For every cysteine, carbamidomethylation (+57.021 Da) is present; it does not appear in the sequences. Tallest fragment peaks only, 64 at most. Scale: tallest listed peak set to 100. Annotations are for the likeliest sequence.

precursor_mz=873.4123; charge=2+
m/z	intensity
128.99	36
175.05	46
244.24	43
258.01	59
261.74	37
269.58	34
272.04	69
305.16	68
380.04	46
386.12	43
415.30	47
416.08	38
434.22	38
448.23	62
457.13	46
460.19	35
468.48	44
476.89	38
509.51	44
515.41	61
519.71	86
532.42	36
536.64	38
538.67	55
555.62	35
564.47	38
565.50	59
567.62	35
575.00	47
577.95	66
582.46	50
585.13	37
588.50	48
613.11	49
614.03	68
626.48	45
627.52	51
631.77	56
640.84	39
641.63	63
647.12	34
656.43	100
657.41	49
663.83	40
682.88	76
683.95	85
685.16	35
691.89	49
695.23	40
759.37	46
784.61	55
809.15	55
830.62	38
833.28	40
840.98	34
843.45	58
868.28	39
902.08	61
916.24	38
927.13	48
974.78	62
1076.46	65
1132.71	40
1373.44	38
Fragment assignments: 175.05 (y1), 532.42 (y6), 1132.71 (y14), 258.01 (b2), 843.45 (b11)
Candidate peptides:
* KEGGGGGASAAADGGAGAAASR [0.90]
Modified residues: none
Calculated mass: 1744.8089 Da
Error: +0.7 ppm
Matched intensity: 8%
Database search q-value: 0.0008
From protein: Kinase suppressor of ras 1 (Ksr1, A0A8I6AAT0)
Organism: Rattus norvegicus
Measured neutral mass: 1744.810 Da
Order not shown by the fragments: K1-E2, G3-A8, S9-A11, A12-A16, G17-S21

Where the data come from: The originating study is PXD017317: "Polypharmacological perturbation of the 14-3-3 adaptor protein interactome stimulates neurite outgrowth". Species: Rattus norvegicus. Recorded for this sample: material: cortical neuron lysate; time: 7 days in vitro; extract: GST-14-3-3 epsilon pull-down. Enzyme used for proteolysis: trypsin. Data acquired on Orbitrap Fusion. The fragment scans are low resolution (about ±0.5 m/z).